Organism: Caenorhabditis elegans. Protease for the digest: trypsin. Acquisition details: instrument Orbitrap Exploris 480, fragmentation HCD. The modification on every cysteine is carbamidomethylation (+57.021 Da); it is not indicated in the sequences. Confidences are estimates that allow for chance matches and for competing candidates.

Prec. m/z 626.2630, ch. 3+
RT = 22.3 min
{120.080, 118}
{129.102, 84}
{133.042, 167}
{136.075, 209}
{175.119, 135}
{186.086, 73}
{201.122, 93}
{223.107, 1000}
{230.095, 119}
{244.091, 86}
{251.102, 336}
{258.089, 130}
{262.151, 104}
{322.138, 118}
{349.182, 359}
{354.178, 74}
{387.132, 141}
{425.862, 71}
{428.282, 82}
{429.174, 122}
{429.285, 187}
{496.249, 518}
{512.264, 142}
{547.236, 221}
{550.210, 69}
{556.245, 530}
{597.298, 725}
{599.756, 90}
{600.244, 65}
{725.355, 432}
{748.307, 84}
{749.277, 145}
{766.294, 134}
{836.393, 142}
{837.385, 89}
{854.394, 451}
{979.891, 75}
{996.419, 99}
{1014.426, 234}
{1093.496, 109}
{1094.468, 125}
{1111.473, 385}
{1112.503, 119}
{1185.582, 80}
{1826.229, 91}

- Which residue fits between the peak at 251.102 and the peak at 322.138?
  Peak-to-peak difference 71.036; matches alanine (A), residue mass 71.037.

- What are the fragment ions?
  223.107  a2
597.298  y5
556.245  y9^2+
496.249  y4
854.394  y7
725.355  y6
1111.473  y9
349.182  y3
251.102  b2
1014.426  y8
547.236  y9-H2O^2+
136.075  imm Y
133.042  imm C(cam)
749.277  b7-NH3
836.393  y7-H2O
387.132  int(PCE)
175.119  y1
766.294  b7
258.089  int(PC)
1094.468  y9-NH3
429.174  int(ANNE)
230.095  int(PC-CO)
120.080  imm F
322.138  b3
262.151  y2
996.419  y8-H2O
599.756  y10^2+
244.091  int(NE)
354.178  y6-H2O^2+
186.086  int(AN)

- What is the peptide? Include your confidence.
  SYANNESPCEQTFSSR
Conf.: confident, 99%
Close rivals: none

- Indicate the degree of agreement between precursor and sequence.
  With a calculated m/z of 626.2637, the error comes to -1.2 ppm.

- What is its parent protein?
  Vitellogenin-6 (vit-6, P18948), residues 647 to 662.

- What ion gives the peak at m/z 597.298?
  The signal at m/z 597.298 corresponds to y5, namely the last 5 residues (TFSSR), charge 1+.